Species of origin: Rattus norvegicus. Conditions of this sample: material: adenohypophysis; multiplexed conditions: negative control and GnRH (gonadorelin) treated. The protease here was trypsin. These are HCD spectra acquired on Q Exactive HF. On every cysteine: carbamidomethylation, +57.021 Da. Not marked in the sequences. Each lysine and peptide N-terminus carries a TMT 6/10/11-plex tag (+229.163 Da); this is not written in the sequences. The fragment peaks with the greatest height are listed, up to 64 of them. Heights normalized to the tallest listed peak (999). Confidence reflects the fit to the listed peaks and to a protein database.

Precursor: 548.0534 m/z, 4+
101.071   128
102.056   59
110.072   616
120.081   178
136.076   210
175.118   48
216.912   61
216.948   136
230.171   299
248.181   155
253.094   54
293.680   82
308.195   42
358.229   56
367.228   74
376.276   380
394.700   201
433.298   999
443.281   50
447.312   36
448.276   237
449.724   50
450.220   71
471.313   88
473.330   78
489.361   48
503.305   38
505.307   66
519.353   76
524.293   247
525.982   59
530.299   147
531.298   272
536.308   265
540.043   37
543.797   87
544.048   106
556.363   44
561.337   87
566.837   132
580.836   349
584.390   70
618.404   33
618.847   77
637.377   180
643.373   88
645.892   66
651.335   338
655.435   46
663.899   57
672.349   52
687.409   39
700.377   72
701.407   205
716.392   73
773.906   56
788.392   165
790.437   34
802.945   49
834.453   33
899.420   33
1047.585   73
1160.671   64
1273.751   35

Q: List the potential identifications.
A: RAEFLGSGLLQHDCK - 0.99

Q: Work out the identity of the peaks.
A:
101.071: immonium Q
102.056: immonium E
110.072: immonium H
120.081: immonium F
230.171: intact tag
253.094: int. HD
293.680: b3 2+
376.276: y1
394.700: y4 2+
449.724: y5-H2O 2+
450.220: y5-NH3 2+
524.293: b8 2+
536.308: y2
543.797: parent-NH3 4+
544.048: parent-NH3 4+ 13C
580.836: b9 2+
637.377: b10 2+
651.335: y3
672.349: y10 2+
701.407: b11 2+
716.392: b4-NH3
788.392: y4
899.420: y5-NH3
1047.585: b8
1160.671: b9
1273.751: b10

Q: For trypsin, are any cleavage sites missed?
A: Missed sites: 1, after R1.

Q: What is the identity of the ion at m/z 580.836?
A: Ion: b9 2+. m/z: 580.836. Corresponds to the first 9 residues (RAEFLGSGL), charge 2+.

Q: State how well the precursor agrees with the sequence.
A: The mass error is +0.7 ppm, as the calculated m/z is 548.0530.